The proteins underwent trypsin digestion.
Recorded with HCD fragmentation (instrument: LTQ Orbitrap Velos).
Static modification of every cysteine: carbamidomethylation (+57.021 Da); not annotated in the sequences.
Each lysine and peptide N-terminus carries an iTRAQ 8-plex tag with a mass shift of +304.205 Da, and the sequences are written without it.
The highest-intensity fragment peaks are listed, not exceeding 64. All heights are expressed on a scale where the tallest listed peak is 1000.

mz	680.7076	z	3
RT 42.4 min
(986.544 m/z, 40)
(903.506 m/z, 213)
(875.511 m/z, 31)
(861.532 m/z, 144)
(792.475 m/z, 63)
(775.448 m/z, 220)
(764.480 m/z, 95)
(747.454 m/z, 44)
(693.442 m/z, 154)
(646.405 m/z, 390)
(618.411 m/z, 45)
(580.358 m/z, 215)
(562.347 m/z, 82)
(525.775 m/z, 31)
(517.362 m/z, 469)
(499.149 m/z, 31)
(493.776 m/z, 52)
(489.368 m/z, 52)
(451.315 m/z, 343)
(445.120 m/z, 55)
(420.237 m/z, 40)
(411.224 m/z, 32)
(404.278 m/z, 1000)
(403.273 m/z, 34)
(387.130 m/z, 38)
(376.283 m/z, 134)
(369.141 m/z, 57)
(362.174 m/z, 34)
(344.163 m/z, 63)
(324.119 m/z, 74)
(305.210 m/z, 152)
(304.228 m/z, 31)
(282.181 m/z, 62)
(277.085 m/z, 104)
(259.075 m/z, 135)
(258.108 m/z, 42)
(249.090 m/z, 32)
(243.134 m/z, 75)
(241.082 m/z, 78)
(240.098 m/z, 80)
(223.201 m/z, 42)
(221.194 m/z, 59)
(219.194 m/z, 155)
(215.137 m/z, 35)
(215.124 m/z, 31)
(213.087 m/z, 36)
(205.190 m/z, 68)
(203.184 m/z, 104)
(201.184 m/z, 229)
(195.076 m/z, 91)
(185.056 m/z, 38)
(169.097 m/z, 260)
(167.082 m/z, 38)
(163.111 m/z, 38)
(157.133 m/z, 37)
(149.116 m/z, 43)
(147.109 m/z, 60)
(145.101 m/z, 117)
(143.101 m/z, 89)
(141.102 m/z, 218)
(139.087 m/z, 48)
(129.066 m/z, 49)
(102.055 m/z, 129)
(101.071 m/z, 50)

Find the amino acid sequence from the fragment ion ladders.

A neutral mass of 2039.101 Da follows from the precursor at m/z 680.7076 with charge 3+.

y ions in order from the C-terminus, measured from water plus a proton (19.018):
y1 451.315: +432.297 = K(+304.21)
y2 580.358: +129.043 = E
y3 693.442: +113.084 = L/I
y4 764.480: +71.038 = A
y5 861.532: +97.052 = P
MH+ - last y ion: 1178.58 = unidentified residues

From a start of one proton (1.007), the b ions read from the N-terminal end:
b1 404.278: +403.271 = V with the terminal +304.21
b2 517.362: +113.084 = L/I
b3 646.405: +129.043 = E
b4 775.448: +129.043 = E
b5 903.506: +128.058 = Q

From b 903.506, y 861.532 and the neutral mass: 276.08 = maybe E + M(+15.99); order not shown

The steps fix VLEEQ{276.08}PALEK, where a mass stands for residues that they leave open. L = Leu or Ile.

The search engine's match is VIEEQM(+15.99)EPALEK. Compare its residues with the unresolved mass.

Gap 276.08 -> M(+15.99)E (276.078)
Its calculated mass is 2039.107 Da, and the precursor gives 2039.101.

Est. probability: 99%
Fragment matches:
  101.07 immonium Q
  102.06 immonium E
  141.10 PA-CO internal
  169.10 PA internal
  215.14 IE-CO internal
  240.10 EQ-H2O internal
  243.13 IE internal
  249.09 M(+15.99)E-CO internal
  258.11 EQ internal
  259.08 M(+15.99)E-H2O internal
  277.09 M(+15.99)E internal
  282.18 PAL internal
  305.21 tag ion
  376.28 a1+
  404.28 b1+
  411.22 EPAL internal
  451.32 y1+
  489.37 a2+
  517.36 b2+
  562.35 y2-H2O+
  580.36 y2+
  618.41 a3+
  646.41 b3+
  693.44 y3+
  747.45 y4-NH3+
  764.48 y4+
  775.45 b4+
  861.53 y5+
  875.51 a5+
  903.51 b5+
  986.54 b6-CH4SO+